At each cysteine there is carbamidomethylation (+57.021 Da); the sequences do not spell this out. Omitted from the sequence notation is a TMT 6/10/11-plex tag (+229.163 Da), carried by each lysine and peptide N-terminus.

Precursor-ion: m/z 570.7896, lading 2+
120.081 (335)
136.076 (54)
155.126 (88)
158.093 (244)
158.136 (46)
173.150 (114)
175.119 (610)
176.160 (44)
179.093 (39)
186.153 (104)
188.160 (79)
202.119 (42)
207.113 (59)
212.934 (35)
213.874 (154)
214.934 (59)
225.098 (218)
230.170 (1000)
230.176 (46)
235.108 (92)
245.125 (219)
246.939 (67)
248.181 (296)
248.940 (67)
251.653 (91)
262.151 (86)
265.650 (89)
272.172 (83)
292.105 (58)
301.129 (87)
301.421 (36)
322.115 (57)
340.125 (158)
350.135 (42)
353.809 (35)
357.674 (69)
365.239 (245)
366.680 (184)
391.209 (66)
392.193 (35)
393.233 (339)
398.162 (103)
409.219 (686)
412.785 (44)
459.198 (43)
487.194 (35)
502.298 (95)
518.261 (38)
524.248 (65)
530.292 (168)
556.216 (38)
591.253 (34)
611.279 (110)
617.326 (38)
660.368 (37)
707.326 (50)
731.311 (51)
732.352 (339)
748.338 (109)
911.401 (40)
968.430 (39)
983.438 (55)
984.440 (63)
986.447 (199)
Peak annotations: 230.170 whole tag | 409.219 y3 | 175.119 y1 | 393.233 b1 | 732.352 b4 | 120.081 immonium F | 365.239 a1 | 158.093 y1-NH3 | 245.125 y2-NH3 | 225.098 int. HS | 366.680 b4 2+ | 530.292 b2 | 340.125 int. HSD | 611.279 y5 | 748.338 y6 | 502.298 a2 | 235.108 int. FS | 262.151 y2 | 357.674 b4-H2O 2+ | 391.209 y3-H2O | 524.248 y4 | 207.113 int. FS-CO | 322.115 int. HSD-H2O | 136.076 immonium Y | 731.311 y6-NH3 | 350.135 int. SDF | 617.326 b3 | 392.193 y3-NH3 | 487.194 int. HSDF
Candidate: YHSDFSR, high, 90%
Mods: only the fixed ones
Calculated mass: 1139.5563 Da
Explained intensity: 70%
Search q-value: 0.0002
Source protein: Scaffold attachment factor B1 (Safb, D3YXK2)
Position in protein: 758-764
Species: Mus musculus
Order taken from the database: none

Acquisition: Origin (species): Mus musculus. The sample: run type: fraction series; material: hippocampus; time: 12 months of age; extract: RIPA-insoluble fraction (8 M urea, 2% SDS); tmt mix: wild type and N40K transgenic; fraction: 36. The protein sample was treated with trypsin for digestion. Fragmentation was carried out by HCD, with Q Exactive HF as the instrument.